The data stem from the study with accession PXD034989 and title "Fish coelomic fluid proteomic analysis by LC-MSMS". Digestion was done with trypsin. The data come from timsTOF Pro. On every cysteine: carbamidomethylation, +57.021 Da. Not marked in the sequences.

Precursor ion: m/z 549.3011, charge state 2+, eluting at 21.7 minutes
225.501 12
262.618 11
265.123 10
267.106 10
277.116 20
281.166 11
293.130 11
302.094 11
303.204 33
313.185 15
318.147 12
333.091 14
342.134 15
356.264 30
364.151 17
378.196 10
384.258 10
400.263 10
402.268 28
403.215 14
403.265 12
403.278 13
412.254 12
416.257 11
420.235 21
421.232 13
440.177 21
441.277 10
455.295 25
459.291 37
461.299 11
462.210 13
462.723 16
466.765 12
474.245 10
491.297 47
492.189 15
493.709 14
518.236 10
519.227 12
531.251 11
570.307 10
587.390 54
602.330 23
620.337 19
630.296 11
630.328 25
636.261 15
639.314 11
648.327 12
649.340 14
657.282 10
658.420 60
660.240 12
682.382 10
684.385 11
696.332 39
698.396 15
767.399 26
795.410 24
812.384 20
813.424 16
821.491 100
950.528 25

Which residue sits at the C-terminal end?
Lysine [K].

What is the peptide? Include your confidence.
FEYAKGVVGK
Conf.: 99%

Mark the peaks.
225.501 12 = unknown
262.618 11 = unknown
265.123 10 = unknown
267.106 10 = unknown
277.116 20 = b2
281.166 11 = unknown
293.130 11 = unknown
302.094 11 = unknown
303.204 33 = y3
313.185 15 = int. GVVG
318.147 12 = unknown
333.091 14 = unknown
342.134 15 = unknown
356.264 30 = unknown
364.151 17 = int. EYA
378.196 10 = unknown
384.258 10 = y4-18
400.263 10 = unknown
402.268 28 = y4
403.215 14 = unknown
403.265 12 = unknown
403.278 13 = unknown
412.254 12 = unknown
416.257 11 = unknown
420.235 21 = unknown
421.232 13 = unknown
440.177 21 = b3
441.277 10 = unknown
455.295 25 = unknown
459.291 37 = y5
461.299 11 = unknown
462.210 13 = unknown
462.723 16 = unknown
466.765 12 = y9-18^2+
474.245 10 = unknown
491.297 47 = unknown
492.189 15 = unknown
493.709 14 = unknown
518.236 10 = unknown
519.227 12 = unknown
531.251 11 = unknown
570.307 10 = unknown
587.390 54 = y6
602.330 23 = unknown
620.337 19 = unknown
630.296 11 = unknown
630.328 25 = unknown
636.261 15 = unknown
639.314 11 = b5
648.327 12 = unknown
649.340 14 = unknown
657.282 10 = unknown
658.420 60 = y7
660.240 12 = unknown
682.382 10 = unknown
684.385 11 = unknown
696.332 39 = b6
698.396 15 = unknown
767.399 26 = unknown
795.410 24 = b7
812.384 20 = unknown
813.424 16 = unknown
821.491 100 = y8
950.528 25 = y9

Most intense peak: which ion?
m/z 821.491 is due to y8, that is, the last 8 residues (YAKGVVGK), charge 1+.

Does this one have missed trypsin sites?
1 missed: after K5.

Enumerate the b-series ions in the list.
b2, b3, b5, b6 and b7.

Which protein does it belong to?
Vitellogenin (vtg1, Q92093, Oncorhynchus mykiss), residues 109 to 118; the same sequence is also encoded elsewhere (other genes: 43).